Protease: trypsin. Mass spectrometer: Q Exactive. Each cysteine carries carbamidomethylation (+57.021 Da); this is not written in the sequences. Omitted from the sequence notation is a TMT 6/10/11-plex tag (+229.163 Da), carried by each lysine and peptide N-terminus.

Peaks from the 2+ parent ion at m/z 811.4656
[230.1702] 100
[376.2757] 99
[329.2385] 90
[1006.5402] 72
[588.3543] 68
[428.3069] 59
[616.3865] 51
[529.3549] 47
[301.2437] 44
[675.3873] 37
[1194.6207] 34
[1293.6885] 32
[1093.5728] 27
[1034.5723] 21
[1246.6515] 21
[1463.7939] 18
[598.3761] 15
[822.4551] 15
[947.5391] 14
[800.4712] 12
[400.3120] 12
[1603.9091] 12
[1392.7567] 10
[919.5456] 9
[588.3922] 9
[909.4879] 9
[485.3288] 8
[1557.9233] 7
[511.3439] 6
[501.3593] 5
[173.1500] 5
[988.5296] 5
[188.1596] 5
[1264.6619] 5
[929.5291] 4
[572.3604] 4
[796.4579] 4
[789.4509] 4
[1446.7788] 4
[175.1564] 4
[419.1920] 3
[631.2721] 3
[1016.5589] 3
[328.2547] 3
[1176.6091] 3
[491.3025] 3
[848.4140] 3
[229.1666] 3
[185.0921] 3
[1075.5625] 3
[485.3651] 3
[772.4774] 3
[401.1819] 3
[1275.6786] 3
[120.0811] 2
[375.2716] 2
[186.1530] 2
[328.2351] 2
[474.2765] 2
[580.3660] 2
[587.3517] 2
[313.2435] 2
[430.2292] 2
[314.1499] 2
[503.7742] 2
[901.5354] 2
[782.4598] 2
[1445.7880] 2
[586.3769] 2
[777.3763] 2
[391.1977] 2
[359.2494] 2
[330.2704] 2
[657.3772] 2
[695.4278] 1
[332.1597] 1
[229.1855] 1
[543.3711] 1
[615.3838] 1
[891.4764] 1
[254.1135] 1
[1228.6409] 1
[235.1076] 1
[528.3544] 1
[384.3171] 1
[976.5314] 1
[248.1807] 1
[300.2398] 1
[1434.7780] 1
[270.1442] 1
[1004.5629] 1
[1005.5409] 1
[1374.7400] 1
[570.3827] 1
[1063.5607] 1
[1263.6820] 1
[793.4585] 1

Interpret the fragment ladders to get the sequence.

The uncharged mass of the precursor at m/z 811.4656 (2+) is 1620.917 Da.

Reading from the C-terminal end, the y series starts at water plus a proton (19.018):
y1 376.2757: +357.2579 = K(+229.16)
y2 491.3025: +115.0268 = D
y3 588.3543: +97.0518 = P
y4 675.3873: +87.0330 = S
y5 822.4551: +147.0678 = F
y6 909.4879: +87.0328 = S
y7 1006.5402: +97.0523 = P
y8 1093.5728: +87.0326 = S
y9 1194.6207: +101.0479 = T
y10 1293.6885: +99.0678 = V
Beyond the last y ion, up to the whole peptide (MH+): 328.24 = V with the terminal +229.16

b series | from N-terminus | start H+ (1.007):
b1 329.2385: +328.2312 = V with the terminal +229.16
b2 428.3069: +99.0684 = V
b3 529.3549: +101.0480 = T
b4 616.3865: +87.0316 = S
b6 800.4712: +184.0847 = a gap (could be P + S, in either order)
b7 947.5391: +147.0679 = F
b8 1034.5723: +87.0332 = S
b10 1246.6515: +212.0792 = a gap (could be D + P, in either order)
Taking water and the last b ion from MH+ leaves 357.26 = K(+229.16)

It matches VVTSPSFSPDK, which is 1620.913 Da by calculation.

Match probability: 0.99
Interpreted peaks: 376.2757 (y1); 491.3025 (y2); 588.3543 (y3); 675.3873 (y4); 822.4551 (y5); 909.4879 (y6); 1006.5402 (y7); 503.7742 (y7²⁺); 1093.5728 (y8); 1194.6207 (y9); 1293.6885 (y10); 329.2385 (b1); 428.3069 (b2); 529.3549 (b3); 616.3865 (b4); 800.4712 (b6); 947.5391 (b7); 1034.5723 (b8); 1246.6515 (b10); 359.2494 (y1-NH3); 474.2765 (y2-NH3); 657.3772 (y4-H2O); 891.4764 (y6-H2O); 988.5296 (y7-H2O); 1075.5625 (y8-H2O); 1176.6091 (y9-H2O); 1275.6786 (y10-H2O); 511.3439 (b3-H2O); 598.3761 (b4-H2O); 695.4278 (b5-H2O); 782.4598 (b6-H2O); 929.5291 (b7-H2O); 1016.5589 (b8-H2O); 1228.6409 (b10-H2O); 301.2437 (a1); 400.3120 (a2); 501.3593 (a3); 588.3922 (a4); 772.4774 (a6); 919.5456 (a7); 185.0921 (internal SP); 235.1076 (internal SF); 314.1499 (internal PSF-H2O); 332.1597 (internal PSF); 419.1920 (internal SPSF); 631.2721 (internal PSFSPD); 120.0811 (imm F); 230.1702 (cleaved tag)